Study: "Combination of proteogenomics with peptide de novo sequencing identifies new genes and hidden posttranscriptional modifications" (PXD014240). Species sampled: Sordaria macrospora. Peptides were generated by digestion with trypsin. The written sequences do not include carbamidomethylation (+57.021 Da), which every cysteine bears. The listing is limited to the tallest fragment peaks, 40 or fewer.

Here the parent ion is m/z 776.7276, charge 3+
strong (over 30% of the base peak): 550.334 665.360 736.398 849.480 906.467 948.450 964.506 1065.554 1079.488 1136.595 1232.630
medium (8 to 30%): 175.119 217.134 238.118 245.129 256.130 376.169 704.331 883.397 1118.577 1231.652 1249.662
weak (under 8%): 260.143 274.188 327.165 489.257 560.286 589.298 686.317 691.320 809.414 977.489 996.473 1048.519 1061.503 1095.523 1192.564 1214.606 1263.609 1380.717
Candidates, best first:
- MKESLDPFMLATDLADYLVR, 99%
Modified residues: none | Monoisotopic mass: 2327.1541 Da | Precursor mass error: +2.9 ppm | Bond coverage: 14 of 19 | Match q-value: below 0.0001 | From protein: argininosuccinate lyase (SMACR_03590, A0A8S9A7M6) | Species: Sordaria macrospora
Explained peaks: [(175.12, "y(1)"), (217.13, "PF-CO internal"), (245.13, "PF internal"), (260.14, "b(2)"), (274.19, "y(2)"), (376.17, "PFM internal"), (550.33, "y(4)"), (560.29, "y(10)-NH3^2"), (589.30, "b(5)"), (665.36, "y(5)"), (686.32, "b(6)-H2O"), (704.33, "b(6)"), (736.40, "y(6)"), (849.48, "y(7)"), (948.45, "b(8)"), (964.51, "y(8)"), (1048.52, "y(9)-NH3"), (1065.55, "y(9)"), (1079.49, "b(9)"), (1118.58, "y(10)-H2O"), (1136.60, "y(10)"), (1192.56, "b(10)"), (1231.65, "y(11)-H2O"), (1249.66, "y(11)"), (1263.61, "b(11)"), (1380.72, "y(12)")]
Likely also present: LAFQEFM(ox)IVPSAAPSFSEALR/3 at m/z 776.40, with y(7) 809.41, b(7) 883.40, y(8) 906.47, y(12) 1232.63